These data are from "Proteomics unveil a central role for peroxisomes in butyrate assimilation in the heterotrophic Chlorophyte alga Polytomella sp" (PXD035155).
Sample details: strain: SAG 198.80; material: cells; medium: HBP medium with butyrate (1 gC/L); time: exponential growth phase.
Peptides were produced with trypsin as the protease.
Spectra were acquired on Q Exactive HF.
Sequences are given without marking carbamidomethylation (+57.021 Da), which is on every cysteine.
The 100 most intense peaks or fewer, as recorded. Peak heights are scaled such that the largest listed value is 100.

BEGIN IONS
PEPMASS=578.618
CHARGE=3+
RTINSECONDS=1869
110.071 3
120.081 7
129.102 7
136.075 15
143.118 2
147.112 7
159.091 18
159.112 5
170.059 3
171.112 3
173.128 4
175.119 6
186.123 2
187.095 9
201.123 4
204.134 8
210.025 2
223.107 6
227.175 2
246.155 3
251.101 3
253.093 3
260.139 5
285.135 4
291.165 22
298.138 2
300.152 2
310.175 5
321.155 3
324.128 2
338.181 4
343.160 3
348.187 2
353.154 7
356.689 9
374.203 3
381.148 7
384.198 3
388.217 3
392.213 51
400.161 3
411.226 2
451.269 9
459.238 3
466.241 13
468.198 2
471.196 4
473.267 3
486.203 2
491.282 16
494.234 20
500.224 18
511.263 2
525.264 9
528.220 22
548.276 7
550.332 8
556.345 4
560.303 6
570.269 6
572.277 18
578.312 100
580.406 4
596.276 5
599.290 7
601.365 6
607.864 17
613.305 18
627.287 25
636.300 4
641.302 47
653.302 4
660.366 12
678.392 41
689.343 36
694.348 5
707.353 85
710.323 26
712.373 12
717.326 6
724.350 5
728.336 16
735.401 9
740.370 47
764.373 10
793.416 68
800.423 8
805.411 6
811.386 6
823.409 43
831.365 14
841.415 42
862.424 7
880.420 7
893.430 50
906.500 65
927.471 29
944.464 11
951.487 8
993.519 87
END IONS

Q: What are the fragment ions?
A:
147.112: y1
204.134: y2
291.165: y3
392.213: y4
491.282: y5
707.353: y7
893.430: y8
689.343: y12^2
171.112: b2
494.234: b5
641.302: b6
321.155: b6^2
740.370: b7
841.415: b8
129.102: y1-H2O
186.123: y2-H2O
374.203: y4-H2O
473.267: y5-H2O
560.303: y6-H2O
823.409: b8-H2O
143.118: a2
466.241: a5
613.305: a6
712.373: a7
324.128: internal AN(deam)H
381.148: internal GAN(deam)H
400.161: internal N(deam)HF
471.196: internal AN(deam)HF
110.071: imm(H)
120.081: imm(F)
159.091: imm(W)

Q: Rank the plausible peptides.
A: LGAN(deam)HFVTWESVTSGK, probability 0.90

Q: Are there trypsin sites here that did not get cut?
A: Missed sites: 0.

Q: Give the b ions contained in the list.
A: b2, b5, b6, b7 and b8.

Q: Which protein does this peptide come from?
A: Enoyl reductase (ER) domain-containing protein (PPAR00522_LOCUS15430, A0A7S0VAU5, Polytomella parva), residues 291 to 306.

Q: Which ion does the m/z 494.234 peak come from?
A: The peak at m/z 494.234 comes from b5, that is, the first 5 residues (LGANH), charge 1+.